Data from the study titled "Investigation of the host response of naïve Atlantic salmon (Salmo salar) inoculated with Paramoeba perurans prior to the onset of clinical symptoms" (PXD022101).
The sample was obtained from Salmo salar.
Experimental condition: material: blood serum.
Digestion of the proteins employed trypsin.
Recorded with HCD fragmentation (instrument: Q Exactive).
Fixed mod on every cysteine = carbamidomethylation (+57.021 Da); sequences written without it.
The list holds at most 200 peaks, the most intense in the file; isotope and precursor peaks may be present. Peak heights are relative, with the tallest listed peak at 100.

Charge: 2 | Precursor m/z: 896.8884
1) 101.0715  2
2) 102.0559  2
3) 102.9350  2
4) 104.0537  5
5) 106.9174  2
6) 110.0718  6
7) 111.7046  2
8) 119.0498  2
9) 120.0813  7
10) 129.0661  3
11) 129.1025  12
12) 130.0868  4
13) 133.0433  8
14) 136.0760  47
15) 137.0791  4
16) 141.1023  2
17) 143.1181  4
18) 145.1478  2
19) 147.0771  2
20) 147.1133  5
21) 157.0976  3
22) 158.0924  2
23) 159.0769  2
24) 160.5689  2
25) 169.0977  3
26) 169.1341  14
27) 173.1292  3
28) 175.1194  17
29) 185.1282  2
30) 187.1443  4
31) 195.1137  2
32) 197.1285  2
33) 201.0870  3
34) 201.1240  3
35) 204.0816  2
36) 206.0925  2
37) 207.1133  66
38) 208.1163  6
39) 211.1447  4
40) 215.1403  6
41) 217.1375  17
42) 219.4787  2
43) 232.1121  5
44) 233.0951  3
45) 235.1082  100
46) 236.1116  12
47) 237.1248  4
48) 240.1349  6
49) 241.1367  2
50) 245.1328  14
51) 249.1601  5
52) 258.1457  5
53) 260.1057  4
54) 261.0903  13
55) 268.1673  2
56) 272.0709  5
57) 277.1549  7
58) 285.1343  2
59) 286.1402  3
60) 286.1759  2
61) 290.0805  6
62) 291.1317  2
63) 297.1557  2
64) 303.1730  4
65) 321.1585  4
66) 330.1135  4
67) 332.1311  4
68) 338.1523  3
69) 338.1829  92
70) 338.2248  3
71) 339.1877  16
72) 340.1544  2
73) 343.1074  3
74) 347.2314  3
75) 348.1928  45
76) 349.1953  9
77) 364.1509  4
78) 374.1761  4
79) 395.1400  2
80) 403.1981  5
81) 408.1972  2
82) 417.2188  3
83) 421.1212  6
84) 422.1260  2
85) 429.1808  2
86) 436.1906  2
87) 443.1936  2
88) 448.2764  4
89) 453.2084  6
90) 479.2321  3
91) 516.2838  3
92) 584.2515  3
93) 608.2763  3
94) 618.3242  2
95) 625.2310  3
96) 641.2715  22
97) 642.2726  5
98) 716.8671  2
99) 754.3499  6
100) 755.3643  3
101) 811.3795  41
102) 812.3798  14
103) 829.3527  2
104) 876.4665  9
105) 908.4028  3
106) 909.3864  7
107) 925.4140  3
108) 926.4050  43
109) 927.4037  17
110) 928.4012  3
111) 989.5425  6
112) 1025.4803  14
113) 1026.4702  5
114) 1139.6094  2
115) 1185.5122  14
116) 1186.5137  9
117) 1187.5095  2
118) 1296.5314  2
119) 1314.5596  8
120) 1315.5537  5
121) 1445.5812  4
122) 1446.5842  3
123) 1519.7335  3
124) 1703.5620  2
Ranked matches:
1. AYLMECVN[+0.9840]GIGMDYR [confident]
PTMs: deamidation on N8; Monoisotopic mass: 1791.7630 Da; Precursor mass error: -0.4 ppm; Explained intensity: 76%; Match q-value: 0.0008; Protein match: Plasminogen (LOC106571394, A0A1S3MAB2); Location: 98-112; Measured neutral mass: 1791.762 Da; Residues whose order the peaks leave open: A1-Y2
Marked peaks: 175.12 is y1, 338.18 is y2, 453.21 is y3, 584.25 is y4, 641.27 is y5, 754.35 is y6, 811.38 is y7, 926.41 is y8, 1025.48 is y9, 1185.51 is y10, 1314.56 is y11, 1445.58 is y12, 235.11 is b2, 348.19 is b3, 479.23 is b4, 608.28 is b5, 158.09 is y1-NH3, 321.16 is y2-NH3, 908.40 is y8-H2O, 909.39 is y8-NH3, 1296.53 is y11-H2O, 207.11 is a2, 217.14 is int LM-CO, 232.11 is int CV-CO, 233.10 is int ME-CO, 245.13 is int LM, 249.16 is int YL-CO, 260.11 is int CV, 261.09 is int ME, 272.07 is int EC-H2O, 277.15 is int YL, 286.14 is int N[+0.9840]GI, 290.08 is int EC, 374.18 is int LME, 408.20 is int YLM, 421.12 is int MEC, 102.06 is immonium E, 104.05 is immonium M, 133.04 is immonium C(cam), 136.08 is immonium Y, 137.08 is immonium Y isotope, 208.12 is a2 isotope, 236.11 is b2 isotope, 339.19 is y2 isotope, 349.20 is b3 isotope, 422.13 is int MEC isotope, 642.27 is y5 isotope, 812.38 is y7 isotope, 927.40 is y8 isotope, 928.40 is y8 2nd isotope, 1186.51 is y10 isotope, 1187.51 is y10 2nd isotope, 1315.55 is y11 isotope, 1446.58 is y12 isotope